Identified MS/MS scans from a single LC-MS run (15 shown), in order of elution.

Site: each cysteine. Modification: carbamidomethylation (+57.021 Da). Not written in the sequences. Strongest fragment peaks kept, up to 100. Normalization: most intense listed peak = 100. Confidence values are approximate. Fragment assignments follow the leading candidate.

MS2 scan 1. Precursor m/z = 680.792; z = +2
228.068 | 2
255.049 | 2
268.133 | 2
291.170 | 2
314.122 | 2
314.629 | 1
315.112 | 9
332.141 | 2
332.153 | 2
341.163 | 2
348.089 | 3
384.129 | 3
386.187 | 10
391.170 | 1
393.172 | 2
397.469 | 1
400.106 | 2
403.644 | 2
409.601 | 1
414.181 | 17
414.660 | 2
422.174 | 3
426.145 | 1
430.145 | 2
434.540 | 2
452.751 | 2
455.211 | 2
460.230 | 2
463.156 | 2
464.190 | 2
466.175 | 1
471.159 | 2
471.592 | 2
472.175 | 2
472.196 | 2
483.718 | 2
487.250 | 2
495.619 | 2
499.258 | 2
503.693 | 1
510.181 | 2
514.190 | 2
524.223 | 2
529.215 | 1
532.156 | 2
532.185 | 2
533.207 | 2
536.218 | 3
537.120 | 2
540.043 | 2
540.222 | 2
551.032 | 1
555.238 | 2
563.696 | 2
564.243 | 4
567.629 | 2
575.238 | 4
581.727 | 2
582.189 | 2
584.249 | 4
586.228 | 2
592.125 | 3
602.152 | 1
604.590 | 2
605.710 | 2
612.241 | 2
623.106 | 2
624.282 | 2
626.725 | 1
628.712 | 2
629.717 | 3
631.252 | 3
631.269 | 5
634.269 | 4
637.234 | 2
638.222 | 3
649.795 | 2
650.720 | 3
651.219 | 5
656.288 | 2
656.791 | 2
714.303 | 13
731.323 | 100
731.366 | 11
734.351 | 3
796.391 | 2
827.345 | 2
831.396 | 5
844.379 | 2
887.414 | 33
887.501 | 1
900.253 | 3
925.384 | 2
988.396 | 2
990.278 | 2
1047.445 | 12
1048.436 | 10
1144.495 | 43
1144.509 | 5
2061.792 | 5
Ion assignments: 634.269 -> y5, 731.323 -> y6, 887.414 -> y8, 1047.445 -> y9, 524.223 -> y9++, 1144.495 -> y10, 714.303 -> y6-NH3, 564.243 -> y10-NH3++, 612.241 -> b6-H2O, 315.112 -> internal PCG, 414.181 -> internal PCGV
Proposed sequence: DTPCGVPQNCGR
Estimated probability: 0.90
Alternatives: none
Modifications: only the fixed ones | Bonds covered: 5 of 11 | Measured neutral mass: 1359.569 Da

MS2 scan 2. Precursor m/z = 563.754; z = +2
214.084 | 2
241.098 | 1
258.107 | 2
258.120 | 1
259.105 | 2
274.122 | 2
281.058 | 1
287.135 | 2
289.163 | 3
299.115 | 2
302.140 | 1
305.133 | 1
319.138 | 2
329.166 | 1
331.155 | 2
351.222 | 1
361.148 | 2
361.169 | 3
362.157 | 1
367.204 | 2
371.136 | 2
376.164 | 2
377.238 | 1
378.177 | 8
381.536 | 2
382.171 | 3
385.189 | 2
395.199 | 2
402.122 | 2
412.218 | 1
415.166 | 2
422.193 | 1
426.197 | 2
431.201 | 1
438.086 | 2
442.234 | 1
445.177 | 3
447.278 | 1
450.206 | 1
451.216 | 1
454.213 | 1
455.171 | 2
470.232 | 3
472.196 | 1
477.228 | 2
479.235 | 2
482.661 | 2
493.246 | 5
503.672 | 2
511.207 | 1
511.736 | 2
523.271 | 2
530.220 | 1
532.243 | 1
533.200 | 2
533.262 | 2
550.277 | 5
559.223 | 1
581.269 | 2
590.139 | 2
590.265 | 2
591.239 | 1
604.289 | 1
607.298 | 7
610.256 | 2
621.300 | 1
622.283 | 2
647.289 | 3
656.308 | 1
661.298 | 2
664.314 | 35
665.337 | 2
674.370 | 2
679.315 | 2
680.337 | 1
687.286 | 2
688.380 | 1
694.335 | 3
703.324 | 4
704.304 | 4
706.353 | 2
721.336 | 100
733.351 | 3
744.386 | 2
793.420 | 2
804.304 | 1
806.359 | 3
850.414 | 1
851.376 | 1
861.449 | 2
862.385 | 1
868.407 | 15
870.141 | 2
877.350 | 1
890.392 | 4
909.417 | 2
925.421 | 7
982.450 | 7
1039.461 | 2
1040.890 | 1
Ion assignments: 493.246 -> y4, 550.277 -> y5, 607.298 -> y6, 664.314 -> y7, 721.336 -> y8, 361.169 -> y8++, 868.407 -> y9, 982.450 -> y10, 259.105 -> b3, 590.265 -> y6-NH3, 647.289 -> y7-NH3, 704.304 -> y8-NH3, 851.376 -> y9-NH3, 426.197 -> y9-NH3++, 241.098 -> b3-H2O, 445.177 -> b5-H2O, 559.223 -> b7-H2O, 877.350 -> b10-H2O, 319.138 -> internal NFG, 376.164 -> internal NFGG
Proposed sequence: GSNFGGGGNFGR
Estimated probability: 0.99
Alternatives: none
Modifications: none | Bonds covered: 7 of 11 | Measured neutral mass: 1125.493 Da

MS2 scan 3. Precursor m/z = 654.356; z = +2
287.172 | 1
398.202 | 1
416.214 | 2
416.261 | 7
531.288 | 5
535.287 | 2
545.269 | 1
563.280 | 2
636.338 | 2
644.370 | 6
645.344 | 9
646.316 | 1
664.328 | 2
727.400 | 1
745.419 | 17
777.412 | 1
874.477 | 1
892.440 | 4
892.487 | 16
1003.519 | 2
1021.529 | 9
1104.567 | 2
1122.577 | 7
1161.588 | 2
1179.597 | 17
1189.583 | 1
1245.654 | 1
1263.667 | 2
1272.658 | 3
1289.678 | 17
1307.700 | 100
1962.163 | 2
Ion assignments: 416.261 -> y3, 531.288 -> y4, 644.370 -> y5, 745.419 -> y6, 892.487 -> y7, 1021.529 -> y8, 1122.577 -> y9, 1179.597 -> y10, 287.172 -> b3, 416.214 -> b4, 563.280 -> b5, 664.328 -> b6, 777.412 -> b7, 892.440 -> b8, 874.477 -> y7-H2O, 1003.519 -> y8-H2O, 1104.567 -> y9-H2O, 1161.588 -> y10-H2O, 398.202 -> b4-H2O, 545.269 -> b5-H2O, 646.316 -> b6-H2O, 535.287 -> a5, 636.338 -> a6, 645.344 -> parent-H2O++, 1307.700 -> parent
Proposed sequence: KGTEFTIDQLR
Estimated probability: 0.99
Alternatives: none
Modifications: none | Bonds covered: 8 of 10 | Measured neutral mass: 1306.697 Da

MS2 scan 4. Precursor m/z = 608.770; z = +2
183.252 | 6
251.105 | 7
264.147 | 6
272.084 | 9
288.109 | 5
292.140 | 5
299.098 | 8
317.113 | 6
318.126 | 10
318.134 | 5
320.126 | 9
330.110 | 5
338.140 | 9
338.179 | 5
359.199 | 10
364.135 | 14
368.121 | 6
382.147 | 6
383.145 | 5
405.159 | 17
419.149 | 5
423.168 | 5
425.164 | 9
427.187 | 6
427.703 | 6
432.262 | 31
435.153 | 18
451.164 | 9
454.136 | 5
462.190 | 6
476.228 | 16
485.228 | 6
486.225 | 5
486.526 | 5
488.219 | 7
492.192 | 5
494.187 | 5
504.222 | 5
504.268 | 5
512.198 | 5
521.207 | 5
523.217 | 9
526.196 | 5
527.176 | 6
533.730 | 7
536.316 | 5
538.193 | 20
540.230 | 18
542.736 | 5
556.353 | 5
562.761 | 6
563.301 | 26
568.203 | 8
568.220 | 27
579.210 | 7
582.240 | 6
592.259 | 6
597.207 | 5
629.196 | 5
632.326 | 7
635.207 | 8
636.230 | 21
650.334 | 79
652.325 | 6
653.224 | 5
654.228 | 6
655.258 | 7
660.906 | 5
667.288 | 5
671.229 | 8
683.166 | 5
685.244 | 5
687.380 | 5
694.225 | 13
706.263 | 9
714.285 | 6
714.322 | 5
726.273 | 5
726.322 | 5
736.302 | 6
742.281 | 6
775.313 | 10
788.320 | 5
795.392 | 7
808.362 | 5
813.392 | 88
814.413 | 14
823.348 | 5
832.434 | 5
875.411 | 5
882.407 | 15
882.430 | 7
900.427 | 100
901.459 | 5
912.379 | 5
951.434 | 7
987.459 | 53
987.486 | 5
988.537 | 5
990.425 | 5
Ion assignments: 432.262 -> y3, 563.301 -> y4, 650.334 -> y5, 813.392 -> y6, 900.427 -> y7, 987.459 -> y8, 317.113 -> b4, 654.228 -> b7, 632.326 -> y5-H2O, 795.392 -> y6-H2O, 882.407 -> y7-H2O, 485.228 -> y8-H2O++, 542.736 -> y9-H2O++, 299.098 -> b4-H2O, 636.230 -> b7-H2O, 318.126 -> internal MW, 405.159 -> internal SMW, 425.164 -> internal SSYS, 568.220 -> internal YSMW
Proposed sequence: GGDSSYSMWVK
Estimated probability: 0.99
Alternatives: none
Modifications: none | Bonds covered: 6 of 10 | Measured neutral mass: 1215.525 Da

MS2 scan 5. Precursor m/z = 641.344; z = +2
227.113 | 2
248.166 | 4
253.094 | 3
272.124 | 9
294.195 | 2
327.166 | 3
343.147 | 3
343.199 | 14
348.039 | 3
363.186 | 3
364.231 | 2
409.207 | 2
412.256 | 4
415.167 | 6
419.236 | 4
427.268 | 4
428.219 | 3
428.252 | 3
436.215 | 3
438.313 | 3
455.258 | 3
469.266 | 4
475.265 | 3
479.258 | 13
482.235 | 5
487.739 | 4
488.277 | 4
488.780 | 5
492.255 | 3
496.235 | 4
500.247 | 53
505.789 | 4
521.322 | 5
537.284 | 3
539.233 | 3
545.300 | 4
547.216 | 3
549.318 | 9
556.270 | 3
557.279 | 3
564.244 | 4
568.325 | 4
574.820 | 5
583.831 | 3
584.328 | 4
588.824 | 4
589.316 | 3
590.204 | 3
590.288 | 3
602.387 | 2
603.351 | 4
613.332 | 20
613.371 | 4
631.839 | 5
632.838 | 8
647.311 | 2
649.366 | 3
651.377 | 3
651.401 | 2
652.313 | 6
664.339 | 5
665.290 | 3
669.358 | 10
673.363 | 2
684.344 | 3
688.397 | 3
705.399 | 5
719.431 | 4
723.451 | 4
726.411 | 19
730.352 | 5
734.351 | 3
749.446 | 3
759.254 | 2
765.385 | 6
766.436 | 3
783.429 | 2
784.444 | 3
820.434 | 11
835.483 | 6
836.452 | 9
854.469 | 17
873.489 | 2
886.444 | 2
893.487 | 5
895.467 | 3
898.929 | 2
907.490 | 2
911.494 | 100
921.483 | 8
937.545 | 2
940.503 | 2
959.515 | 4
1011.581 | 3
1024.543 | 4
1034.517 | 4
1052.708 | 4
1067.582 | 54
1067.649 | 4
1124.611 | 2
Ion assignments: 363.186 -> y3, 500.247 -> y4, 613.332 -> y5, 726.411 -> y6, 854.469 -> y7, 911.494 -> y8, 505.789 -> y9++, 1067.582 -> y10, 583.831 -> y11++, 272.124 -> b3, 428.219 -> b5, 556.270 -> b6, 669.358 -> b7, 1034.517 -> b10, 482.235 -> y4-H2O, 836.452 -> y7-H2O, 893.487 -> y8-H2O, 574.820 -> y11-H2O++, 632.838 -> parent-NH3++, 253.094 -> internal HD, 364.231 -> internal LLH, 412.256 -> internal GQLL, 479.258 -> internal LLHD, 584.328 -> y11++ isotope
Proposed sequence: DVGVGQLLHDTK
Estimated probability: 0.99
Alternatives: none
Modifications: none | Bonds covered: 10 of 11 | Measured neutral mass: 1280.673 Da

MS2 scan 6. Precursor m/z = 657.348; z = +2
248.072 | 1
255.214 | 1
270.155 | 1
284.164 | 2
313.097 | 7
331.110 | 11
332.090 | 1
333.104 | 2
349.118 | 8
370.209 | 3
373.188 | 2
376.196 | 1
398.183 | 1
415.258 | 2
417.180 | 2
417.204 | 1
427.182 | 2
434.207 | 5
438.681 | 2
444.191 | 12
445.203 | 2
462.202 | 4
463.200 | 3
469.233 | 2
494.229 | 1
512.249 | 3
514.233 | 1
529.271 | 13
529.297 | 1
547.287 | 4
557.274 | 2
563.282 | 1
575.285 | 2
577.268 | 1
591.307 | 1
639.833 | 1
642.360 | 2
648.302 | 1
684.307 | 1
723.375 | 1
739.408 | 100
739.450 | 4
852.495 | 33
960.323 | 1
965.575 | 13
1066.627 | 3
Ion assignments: 529.271 -> y5, 642.360 -> y6, 739.408 -> y7, 370.209 -> y7++, 852.495 -> y8, 965.575 -> y9, 1066.627 -> y10, 248.072 -> b2, 349.118 -> b3, 462.202 -> b4, 575.285 -> b5, 512.249 -> y5-NH3, 331.110 -> b3-H2O, 444.191 -> b4-H2O, 557.274 -> b5-H2O, 434.207 -> a4, 547.287 -> a5, 415.258 -> internal STIL
Proposed sequence: CSTILPIPGAER
Estimated probability: 0.99
Alternatives: none
Modifications: only the fixed ones | Bonds covered: 6 of 11 | Measured neutral mass: 1312.681 Da

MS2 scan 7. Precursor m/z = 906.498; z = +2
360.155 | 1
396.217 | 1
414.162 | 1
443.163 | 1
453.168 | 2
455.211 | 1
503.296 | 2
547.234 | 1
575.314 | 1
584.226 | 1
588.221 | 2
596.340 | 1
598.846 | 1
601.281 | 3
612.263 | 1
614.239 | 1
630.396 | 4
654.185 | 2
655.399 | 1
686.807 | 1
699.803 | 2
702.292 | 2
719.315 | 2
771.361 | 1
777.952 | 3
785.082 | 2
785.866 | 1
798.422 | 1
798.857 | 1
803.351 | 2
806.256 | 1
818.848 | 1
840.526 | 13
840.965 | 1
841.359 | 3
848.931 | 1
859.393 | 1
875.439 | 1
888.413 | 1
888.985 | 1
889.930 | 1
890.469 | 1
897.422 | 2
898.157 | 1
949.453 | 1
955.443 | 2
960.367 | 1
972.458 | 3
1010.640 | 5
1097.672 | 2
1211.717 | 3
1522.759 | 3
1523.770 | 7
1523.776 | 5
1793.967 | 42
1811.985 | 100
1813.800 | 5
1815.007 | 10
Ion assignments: 630.396 -> y5, 840.526 -> y7, 1010.640 -> y9, 1097.672 -> y10, 1211.717 -> y11, 777.952 -> y14++, 601.281 -> b5, 859.393 -> b8, 972.458 -> b9, 841.359 -> b8-H2O, 955.443 -> b9-NH3, 1811.985 -> parent
Proposed sequence: QEETLNSGIPIKDLVR
Estimated probability: 0.90
Alternatives: none
Modifications: none | Bonds covered: 7 of 15 | Measured neutral mass: 1810.981 Da

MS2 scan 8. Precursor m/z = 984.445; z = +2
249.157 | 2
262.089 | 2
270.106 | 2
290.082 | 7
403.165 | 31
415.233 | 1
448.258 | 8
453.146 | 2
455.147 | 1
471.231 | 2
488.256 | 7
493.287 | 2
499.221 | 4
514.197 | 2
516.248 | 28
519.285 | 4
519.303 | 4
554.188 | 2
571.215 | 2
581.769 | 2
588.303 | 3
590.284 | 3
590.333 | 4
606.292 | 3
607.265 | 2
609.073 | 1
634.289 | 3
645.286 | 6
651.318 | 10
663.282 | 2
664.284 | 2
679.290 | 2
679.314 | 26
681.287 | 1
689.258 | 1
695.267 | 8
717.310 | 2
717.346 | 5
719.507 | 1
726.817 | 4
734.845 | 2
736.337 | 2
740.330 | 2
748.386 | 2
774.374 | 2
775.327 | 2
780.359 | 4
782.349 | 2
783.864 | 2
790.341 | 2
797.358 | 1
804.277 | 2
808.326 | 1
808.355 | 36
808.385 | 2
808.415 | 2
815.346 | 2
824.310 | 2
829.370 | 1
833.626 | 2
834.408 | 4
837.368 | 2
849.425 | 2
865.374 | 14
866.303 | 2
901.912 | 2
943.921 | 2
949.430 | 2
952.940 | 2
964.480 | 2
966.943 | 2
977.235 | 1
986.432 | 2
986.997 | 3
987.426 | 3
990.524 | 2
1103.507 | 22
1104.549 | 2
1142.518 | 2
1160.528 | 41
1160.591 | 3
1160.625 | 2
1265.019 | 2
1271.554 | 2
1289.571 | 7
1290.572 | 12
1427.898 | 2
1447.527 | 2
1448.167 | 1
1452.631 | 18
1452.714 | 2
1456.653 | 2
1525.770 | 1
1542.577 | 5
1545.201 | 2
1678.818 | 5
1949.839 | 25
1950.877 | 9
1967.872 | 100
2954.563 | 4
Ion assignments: 448.258 -> y4, 519.303 -> y5, 590.333 -> y6, 834.408 -> y8, 949.430 -> y9, 1103.507 -> y11, 1160.528 -> y12, 1289.571 -> y13, 645.286 -> y13++, 1452.631 -> y14, 726.817 -> y14++, 1678.818 -> y16, 290.082 -> b2, 403.165 -> b3, 516.248 -> b4, 679.314 -> b5, 808.355 -> b6, 865.374 -> b7, 1142.518 -> y12-H2O, 1271.554 -> y13-H2O, 790.341 -> b6-H2O, 262.089 -> a2, 488.256 -> a4, 651.318 -> a5, 780.359 -> a6, 1967.872 -> parent, 270.106 -> internal PGD, 519.285 -> internal ELLY
Proposed sequence: CELLYEGPGDDEAAMGIK
Estimated probability: 0.99
Alternatives: none
Modifications: only the fixed ones | Bonds covered: 11 of 17 | Measured neutral mass: 1966.875 Da

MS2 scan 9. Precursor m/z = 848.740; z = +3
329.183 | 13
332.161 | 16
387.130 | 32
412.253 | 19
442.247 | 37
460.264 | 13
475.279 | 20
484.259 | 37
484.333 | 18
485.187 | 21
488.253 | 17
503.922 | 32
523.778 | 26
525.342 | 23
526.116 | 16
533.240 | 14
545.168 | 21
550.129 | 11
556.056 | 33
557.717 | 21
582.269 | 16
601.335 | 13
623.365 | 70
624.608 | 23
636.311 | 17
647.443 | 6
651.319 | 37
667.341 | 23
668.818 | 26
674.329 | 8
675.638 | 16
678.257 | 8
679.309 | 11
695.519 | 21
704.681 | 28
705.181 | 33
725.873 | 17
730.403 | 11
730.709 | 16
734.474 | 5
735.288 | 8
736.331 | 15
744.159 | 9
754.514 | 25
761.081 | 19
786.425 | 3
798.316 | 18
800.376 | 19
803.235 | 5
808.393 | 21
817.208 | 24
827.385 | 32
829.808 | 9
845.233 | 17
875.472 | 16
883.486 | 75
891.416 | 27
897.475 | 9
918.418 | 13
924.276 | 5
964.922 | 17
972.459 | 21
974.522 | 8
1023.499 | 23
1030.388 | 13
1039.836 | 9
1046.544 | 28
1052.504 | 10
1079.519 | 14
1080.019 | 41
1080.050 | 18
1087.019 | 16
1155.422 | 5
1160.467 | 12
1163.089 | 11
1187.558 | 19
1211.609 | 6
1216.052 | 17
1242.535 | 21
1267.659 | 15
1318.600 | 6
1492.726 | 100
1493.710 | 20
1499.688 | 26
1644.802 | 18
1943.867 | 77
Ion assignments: 623.365 -> y5, 786.425 -> y6, 883.486 -> y7, 442.247 -> y7++, 1046.544 -> y8, 523.778 -> y8++, 1492.726 -> y12, 1943.867 -> y15, 972.459 -> y15++, 1187.558 -> y19++, 1216.052 -> y20++, 601.335 -> b6, 1052.504 -> b9, 484.259 -> b5-H2O, 1318.600 -> b12-NH3
Proposed sequence: IGSMLVYQCPEGYYPYPHLTR
Estimated probability: 0.90
Alternatives: none
Modifications: only the fixed ones | Bonds covered: 8 of 20 | Measured neutral mass: 2543.198 Da

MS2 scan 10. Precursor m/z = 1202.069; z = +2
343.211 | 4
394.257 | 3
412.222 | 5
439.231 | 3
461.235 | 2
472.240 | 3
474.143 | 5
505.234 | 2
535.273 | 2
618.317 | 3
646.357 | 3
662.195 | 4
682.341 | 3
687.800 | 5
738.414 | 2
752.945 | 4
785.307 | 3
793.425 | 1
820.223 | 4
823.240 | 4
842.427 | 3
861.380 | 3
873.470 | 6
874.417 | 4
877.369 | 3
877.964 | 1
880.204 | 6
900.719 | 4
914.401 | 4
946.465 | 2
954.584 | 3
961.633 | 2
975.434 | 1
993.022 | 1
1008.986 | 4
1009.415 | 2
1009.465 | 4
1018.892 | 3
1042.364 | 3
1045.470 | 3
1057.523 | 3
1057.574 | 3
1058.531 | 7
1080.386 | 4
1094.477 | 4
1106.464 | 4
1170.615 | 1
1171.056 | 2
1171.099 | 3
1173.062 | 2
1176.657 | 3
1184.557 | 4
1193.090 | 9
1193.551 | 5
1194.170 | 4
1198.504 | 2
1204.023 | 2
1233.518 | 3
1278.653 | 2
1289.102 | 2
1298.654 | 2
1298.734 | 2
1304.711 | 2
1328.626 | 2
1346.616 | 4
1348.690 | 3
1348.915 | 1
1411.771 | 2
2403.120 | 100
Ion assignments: 505.234 -> y5, 618.317 -> y6, 1057.523 -> y10, 1170.615 -> y11, 1298.654 -> y12, 1411.771 -> y13, 472.240 -> b5, 877.369 -> b8, 1233.518 -> b11, 1346.616 -> b12, 1328.626 -> b12-H2O, 1193.551 -> parent-NH3++, 2403.120 -> parent
Proposed sequence: GEALTEEM[+15.9949]DIQLPENVIDGSAR
Estimated probability: 0.90
Alternatives: none
Modifications: oxidation on M8 | Bonds covered: 8 of 21 | Measured neutral mass: 2402.123 Da

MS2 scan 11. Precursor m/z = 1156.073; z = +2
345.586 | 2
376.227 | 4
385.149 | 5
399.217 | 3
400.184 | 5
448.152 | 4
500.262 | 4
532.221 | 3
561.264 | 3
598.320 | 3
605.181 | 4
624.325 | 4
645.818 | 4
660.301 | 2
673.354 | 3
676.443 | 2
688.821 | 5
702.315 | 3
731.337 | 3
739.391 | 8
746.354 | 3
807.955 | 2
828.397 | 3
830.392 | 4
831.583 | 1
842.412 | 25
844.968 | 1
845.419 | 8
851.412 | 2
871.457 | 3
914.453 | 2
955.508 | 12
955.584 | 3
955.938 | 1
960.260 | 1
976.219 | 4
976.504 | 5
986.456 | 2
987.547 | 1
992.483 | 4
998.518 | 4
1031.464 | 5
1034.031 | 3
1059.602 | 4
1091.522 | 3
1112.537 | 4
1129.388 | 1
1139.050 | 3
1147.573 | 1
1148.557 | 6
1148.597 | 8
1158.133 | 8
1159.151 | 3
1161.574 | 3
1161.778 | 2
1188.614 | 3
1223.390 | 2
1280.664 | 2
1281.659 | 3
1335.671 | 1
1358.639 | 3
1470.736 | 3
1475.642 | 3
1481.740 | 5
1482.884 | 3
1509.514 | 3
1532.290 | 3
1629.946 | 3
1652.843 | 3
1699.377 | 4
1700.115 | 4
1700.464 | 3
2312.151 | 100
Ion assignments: 842.412 -> y7, 955.508 -> y8, 1280.664 -> y11, 1481.740 -> y13, 500.262 -> b5, 660.301 -> b6, 731.337 -> b7, 830.392 -> b8, 1031.464 -> b10, 1147.573 -> parent-NH3++
Proposed sequence: TDIGICAVNSPEVLPACLPER
Estimated probability: 0.90
Alternatives: none
Modifications: only the fixed ones | Bonds covered: 7 of 20 | Measured neutral mass: 2310.131 Da

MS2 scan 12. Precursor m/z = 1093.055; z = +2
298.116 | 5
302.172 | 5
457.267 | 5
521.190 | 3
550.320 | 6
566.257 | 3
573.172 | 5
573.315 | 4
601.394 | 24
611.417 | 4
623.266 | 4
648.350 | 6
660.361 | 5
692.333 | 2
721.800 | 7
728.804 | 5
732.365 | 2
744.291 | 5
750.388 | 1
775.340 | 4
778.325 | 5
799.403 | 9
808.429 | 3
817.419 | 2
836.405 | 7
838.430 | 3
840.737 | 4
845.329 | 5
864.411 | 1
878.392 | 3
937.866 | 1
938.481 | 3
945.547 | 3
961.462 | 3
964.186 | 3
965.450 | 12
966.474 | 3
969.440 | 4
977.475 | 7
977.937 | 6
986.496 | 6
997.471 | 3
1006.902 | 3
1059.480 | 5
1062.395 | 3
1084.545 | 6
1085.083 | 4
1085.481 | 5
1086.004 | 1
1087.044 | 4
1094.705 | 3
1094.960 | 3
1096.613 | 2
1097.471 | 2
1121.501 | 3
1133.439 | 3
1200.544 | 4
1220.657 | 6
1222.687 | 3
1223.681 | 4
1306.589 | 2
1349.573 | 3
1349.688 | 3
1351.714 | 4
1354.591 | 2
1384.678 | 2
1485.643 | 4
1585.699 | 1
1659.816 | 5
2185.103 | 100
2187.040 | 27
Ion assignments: 601.394 -> y5, 945.547 -> y8, 1220.657 -> y11, 1349.688 -> y12, 732.365 -> y13++, 302.172 -> b3, 836.405 -> b8, 965.450 -> b9, 1354.591 -> b13, 1485.643 -> b14, 977.475 -> y18-NH3++, 1121.501 -> b11-H2O, 1084.545 -> parent-NH3++, 2185.103 -> parent
Proposed sequence: LTSLYSGNESSTNMVILDIK
Estimated probability: 0.90
Alternatives: none
Modifications: none | Bonds covered: 8 of 19 | Measured neutral mass: 2184.095 Da

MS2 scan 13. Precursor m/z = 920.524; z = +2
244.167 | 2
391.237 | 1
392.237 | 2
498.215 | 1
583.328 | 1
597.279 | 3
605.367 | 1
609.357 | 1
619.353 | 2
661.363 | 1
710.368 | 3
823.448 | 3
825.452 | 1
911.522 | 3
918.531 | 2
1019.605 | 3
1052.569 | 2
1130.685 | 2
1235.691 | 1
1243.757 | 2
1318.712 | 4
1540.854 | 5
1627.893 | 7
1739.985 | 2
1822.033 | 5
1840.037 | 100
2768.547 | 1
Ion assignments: 244.167 -> y2, 391.237 -> y3, 605.367 -> y5, 918.531 -> y8, 1130.685 -> y10, 1243.757 -> y11, 1540.854 -> y13, 1627.893 -> y14, 597.279 -> b5, 710.368 -> b6, 823.448 -> b7, 1235.691 -> b11, 1318.712 -> b12-H2O, 911.522 -> parent-H2O++, 1840.037 -> parent, 498.215 -> internal LSHC
Proposed sequence: VLSHCILVELATIFPK
Estimated probability: 0.99
Alternatives: none
Modifications: only the fixed ones | Bonds covered: 9 of 15 | Measured neutral mass: 1839.033 Da

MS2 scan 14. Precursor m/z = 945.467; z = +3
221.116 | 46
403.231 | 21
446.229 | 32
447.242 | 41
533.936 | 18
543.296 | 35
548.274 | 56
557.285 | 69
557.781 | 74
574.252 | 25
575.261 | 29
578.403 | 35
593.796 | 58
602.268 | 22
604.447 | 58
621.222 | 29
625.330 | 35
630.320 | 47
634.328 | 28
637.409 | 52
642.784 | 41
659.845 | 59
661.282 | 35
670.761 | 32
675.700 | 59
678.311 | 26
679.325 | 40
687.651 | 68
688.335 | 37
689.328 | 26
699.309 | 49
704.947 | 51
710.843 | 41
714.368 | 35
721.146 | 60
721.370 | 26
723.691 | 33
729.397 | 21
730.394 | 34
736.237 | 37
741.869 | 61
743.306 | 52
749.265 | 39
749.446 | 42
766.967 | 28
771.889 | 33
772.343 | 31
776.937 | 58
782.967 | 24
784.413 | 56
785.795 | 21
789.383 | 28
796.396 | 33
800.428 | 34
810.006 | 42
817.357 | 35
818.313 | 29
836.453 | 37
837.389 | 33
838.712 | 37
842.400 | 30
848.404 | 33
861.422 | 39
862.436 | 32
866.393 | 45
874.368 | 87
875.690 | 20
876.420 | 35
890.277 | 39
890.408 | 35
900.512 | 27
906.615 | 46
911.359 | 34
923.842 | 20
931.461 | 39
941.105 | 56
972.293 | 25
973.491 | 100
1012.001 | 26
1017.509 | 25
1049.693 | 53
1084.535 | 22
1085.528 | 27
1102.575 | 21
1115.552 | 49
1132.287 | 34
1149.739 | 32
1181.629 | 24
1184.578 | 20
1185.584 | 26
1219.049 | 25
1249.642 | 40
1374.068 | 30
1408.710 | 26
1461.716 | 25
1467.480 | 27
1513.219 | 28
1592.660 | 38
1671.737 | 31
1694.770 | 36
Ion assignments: 446.229 -> y4, 729.397 -> y7, 800.428 -> y8, 557.285 -> y11++, 1184.578 -> y12, 931.461 -> y18++, 688.335 -> b7, 789.383 -> b8, 973.491 -> b10, 1249.642 -> b12, 548.274 -> y11-H2O++, 866.393 -> y17-NH3++, 842.400 -> b9-H2O, 1185.584 -> y12 isotope
Proposed sequence: GEGPFSLTAIIYSAQDAPSEAPVSVDGR
Estimated probability: 0.90
Alternatives: none
Modifications: none | Bonds covered: 9 of 27 | Measured neutral mass: 2833.379 Da

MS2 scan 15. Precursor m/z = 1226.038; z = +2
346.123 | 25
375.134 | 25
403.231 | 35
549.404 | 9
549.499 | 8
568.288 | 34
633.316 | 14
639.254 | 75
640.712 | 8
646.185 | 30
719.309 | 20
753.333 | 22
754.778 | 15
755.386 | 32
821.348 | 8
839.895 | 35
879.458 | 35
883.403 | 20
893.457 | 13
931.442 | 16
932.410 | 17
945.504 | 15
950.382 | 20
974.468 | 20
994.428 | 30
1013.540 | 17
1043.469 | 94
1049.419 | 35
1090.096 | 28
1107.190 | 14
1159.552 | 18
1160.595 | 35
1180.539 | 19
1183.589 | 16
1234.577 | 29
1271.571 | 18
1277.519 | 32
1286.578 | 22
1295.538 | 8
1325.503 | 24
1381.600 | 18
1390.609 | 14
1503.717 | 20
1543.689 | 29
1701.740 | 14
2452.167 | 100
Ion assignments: 639.254 -> y5, 1043.469 -> y8, 1271.571 -> y10, 821.348 -> b7, 950.382 -> b8, 1295.538 -> b11, 1277.519 -> b11-H2O, 1390.609 -> b12-H2O
Proposed sequence: ITCLGM[+15.9949]EEMVDIYQLFGCQQ
Estimated probability: 0.90
Alternatives: none
Modifications: oxidation on M6 | Bonds covered: 6 of 19 | Measured neutral mass: 2450.061 Da

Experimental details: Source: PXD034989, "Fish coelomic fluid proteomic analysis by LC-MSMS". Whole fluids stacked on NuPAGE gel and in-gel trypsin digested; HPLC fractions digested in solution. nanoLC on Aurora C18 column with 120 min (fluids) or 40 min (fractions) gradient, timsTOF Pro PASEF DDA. Protease: trypsin. Spectra from timsTOF Pro.